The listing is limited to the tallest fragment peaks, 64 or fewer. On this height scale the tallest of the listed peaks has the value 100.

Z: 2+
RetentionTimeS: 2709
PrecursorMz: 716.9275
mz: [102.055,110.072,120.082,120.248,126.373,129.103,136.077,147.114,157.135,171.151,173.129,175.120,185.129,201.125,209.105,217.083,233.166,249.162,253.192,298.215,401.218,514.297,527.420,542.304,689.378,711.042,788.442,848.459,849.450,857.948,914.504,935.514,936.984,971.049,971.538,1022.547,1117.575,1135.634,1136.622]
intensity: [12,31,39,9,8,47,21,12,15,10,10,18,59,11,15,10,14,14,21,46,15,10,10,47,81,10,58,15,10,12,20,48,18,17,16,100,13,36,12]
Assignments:
* 175.120 = y1
* 542.304 = y5
* 689.378 = y6
* 788.442 = y7
* 935.514 = y8
* 1022.547 = y9
* 1135.634 = y10
* 185.129 = b2
* 298.215 = b3
* 157.135 = a2
* 173.129 = internal LS-CO
* 201.125 = internal LS
* 120.082 = immonium F
Candidates:
#1 IALLSFVFPAQAR (confidence 99%)
Mods: none
Molecular formula: C69H109N17O16
Calculated mass: 1431.8238 Da
Error: +11.6 ppm
Intensity explained: 59%
Backbone bonds with an ion: 8 of 12
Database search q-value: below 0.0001
From protein: Integrator complex subunit 11 (DEACI_2884, A0A8S0XZ37)
Protein's organism: Acididesulfobacillus acetoxydans
Order not shown by the fragments: I1-A2, P9-A12

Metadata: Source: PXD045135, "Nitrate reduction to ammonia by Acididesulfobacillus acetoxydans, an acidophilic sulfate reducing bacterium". Derived from Acididesulfobacillus acetoxydans. Experimental condition: strain: DSM 29876; material: cells; medium: anoxic basal medium with glycerol and yeast extract; time: mid-exponential phase; treatment: nitrate as electron acceptor (20 mM nitrate). Cleavage enzyme: trypsin. Mass spectrometer: Orbitrap Exploris 480. Fragmentation method: HCD.